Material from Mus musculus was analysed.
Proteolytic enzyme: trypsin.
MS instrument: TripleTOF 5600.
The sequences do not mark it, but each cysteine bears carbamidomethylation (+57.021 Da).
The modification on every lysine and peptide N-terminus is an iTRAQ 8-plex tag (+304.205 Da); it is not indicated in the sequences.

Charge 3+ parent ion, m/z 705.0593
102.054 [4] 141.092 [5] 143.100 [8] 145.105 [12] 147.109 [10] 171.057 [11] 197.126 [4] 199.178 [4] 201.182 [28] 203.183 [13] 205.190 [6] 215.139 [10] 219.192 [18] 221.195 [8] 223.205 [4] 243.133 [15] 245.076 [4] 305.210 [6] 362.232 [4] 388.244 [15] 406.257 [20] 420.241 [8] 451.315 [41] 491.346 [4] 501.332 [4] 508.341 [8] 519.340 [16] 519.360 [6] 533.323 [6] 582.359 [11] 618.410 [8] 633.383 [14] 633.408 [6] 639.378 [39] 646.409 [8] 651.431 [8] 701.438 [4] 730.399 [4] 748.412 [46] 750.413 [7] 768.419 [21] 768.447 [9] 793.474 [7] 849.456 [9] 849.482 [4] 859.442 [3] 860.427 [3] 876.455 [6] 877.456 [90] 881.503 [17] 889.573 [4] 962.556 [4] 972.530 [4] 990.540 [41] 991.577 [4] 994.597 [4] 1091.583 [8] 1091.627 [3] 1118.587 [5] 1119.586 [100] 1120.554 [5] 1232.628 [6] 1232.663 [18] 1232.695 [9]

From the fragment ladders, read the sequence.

The precursor has m/z 705.0593 and charge 3+, which gives a neutral mass of 2112.156 Da.

y ladder, read from the C-terminal end, beginning with water plus a proton (19.018):
y1 451.315: +432.297 = K(+304.21)
y2 582.359: +131.044 = M
y3 639.378: +57.019 = G
y4 768.419: +129.041 = E
y5 881.503: +113.084 = L/I
y6 994.597: +113.094 = L/I
Taking the last y ion from MH+ leaves 1118.57 = a gap of unknown composition

From a start of one proton (1.007), the b ions read from the N-terminal end:
b1 406.257: +405.250 = T with the terminal +304.21
b2 519.340: +113.083 = L/I
b3 633.383: +114.043 = N
b4 748.412: +115.029 = D
b5 877.456: +129.044 = E
b6 990.540: +113.084 = L/I
b7 1119.586: +129.046 = E
b8 1232.663: +113.077 = L/I

Calculated mass 2112.160 Da; matched peptide TLNDELEIIEGMK. The masses do not tell L from I, so that choice is not read from the ladders.

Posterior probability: 99%
Marked peaks:
1119.586  b7+
877.456  b5+
748.412  b4+
990.540  b6+
451.315  y1+
639.378  y3+
768.419  y4+
406.257  b1+
1232.663  b8+
881.503  y5+
519.340  b2+
243.133  EL internal
633.383  b3+
582.359  y2+
215.139  EL-CO internal
849.456  a5+
1091.583  a7+
750.413  y4-H2O+
305.210  intact tag
491.346  a2+
994.597  y6+
501.332  b2-H2O+
730.399  b4-H2O+
972.530  b6-H2O+
102.054  E immonium
245.076  DE internal
859.442  b5-H2O+
860.427  b5-NH3+